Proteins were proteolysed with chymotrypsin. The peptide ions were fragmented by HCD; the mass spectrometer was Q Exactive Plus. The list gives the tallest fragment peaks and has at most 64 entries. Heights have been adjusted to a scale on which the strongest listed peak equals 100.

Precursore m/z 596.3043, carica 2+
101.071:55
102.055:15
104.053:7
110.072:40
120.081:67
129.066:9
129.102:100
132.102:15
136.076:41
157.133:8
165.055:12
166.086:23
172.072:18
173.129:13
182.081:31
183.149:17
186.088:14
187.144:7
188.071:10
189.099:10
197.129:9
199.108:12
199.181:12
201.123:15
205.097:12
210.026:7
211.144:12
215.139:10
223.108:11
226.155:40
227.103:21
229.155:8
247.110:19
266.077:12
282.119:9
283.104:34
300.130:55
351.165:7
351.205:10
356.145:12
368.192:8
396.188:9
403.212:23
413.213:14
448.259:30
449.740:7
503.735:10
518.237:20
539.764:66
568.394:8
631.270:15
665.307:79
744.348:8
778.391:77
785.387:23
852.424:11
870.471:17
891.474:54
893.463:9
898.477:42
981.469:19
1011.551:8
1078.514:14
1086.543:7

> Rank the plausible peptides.
- LPEEQFPKGF | 99%

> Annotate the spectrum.
101.071 is Q immonium; 102.055 is E immonium; 120.081 is F immonium; 166.086 is y1; 183.149 is a2; 205.097 is y2-H2O; 211.144 is b2; 223.108 is y2; 351.205 is y3; 356.145 is int(PEE); 448.259 is y4; 539.764 is y9++; 631.270 is int(PEEQF); 744.348 is b6; 852.424 is y7; 981.469 is y8; 1078.514 is y9